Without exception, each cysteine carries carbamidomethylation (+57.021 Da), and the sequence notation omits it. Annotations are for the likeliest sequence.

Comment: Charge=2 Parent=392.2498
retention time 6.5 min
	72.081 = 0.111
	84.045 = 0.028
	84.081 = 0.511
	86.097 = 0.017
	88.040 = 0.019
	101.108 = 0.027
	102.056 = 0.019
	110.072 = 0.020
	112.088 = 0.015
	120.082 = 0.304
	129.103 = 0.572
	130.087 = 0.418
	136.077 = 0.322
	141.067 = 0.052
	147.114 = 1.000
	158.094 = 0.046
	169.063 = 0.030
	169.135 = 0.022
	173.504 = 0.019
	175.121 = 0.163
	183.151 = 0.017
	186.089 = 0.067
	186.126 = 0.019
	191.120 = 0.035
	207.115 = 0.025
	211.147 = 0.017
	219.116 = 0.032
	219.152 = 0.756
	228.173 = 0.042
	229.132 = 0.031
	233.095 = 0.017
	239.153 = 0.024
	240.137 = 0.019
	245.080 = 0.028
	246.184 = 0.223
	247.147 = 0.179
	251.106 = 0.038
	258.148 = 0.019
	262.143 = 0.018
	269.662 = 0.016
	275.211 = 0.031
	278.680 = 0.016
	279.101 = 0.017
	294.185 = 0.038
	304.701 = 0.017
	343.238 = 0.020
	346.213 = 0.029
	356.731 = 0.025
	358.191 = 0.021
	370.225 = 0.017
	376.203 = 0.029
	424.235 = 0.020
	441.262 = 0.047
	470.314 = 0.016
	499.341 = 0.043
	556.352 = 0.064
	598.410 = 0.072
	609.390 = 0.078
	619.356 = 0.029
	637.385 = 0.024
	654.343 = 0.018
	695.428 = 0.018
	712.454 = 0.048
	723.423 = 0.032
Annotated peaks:
y1: 147.114
y1-H2O: 129.103
imm. K-NH3: 84.081
y1-NH3: 130.087
y2: 246.184
imm. V: 72.081
a6: 609.390
y5: 598.410
b2: 186.089
y6: 712.454
b4: 441.262
a2: 158.094
y4: 499.341
y2-H2O: 228.173
b2-NH3: 169.063
imm. K: 101.108
y6²⁺: 356.731
b6: 637.385
b4-NH3: 424.235
y3: 343.238
y6-NH3: 695.428
int NVR: 370.225
b5²⁺: 269.662
imm. R-NH3: 112.088
Peptide matches:
1. ANVRPVK [99%]
Elemental formula: C34H62N12O9
Theoretical neutral mass: 782.4763 Da
Precursor error: +11.2 ppm
Explained intensity: 57%
Bond coverage: 6 of 6
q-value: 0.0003
Taxon: Saccharomyces cerevisiae
Peptide ends: one end was not made by the enzyme
Stretches of unproven order: none

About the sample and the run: Sample from Saccharomyces cerevisiae. Experimental condition: method: nano C18 LC, Orbitrap Fusion DDA, label-free. The enzyme used for digestion was trypsin. Precursor fragmentation: HCD.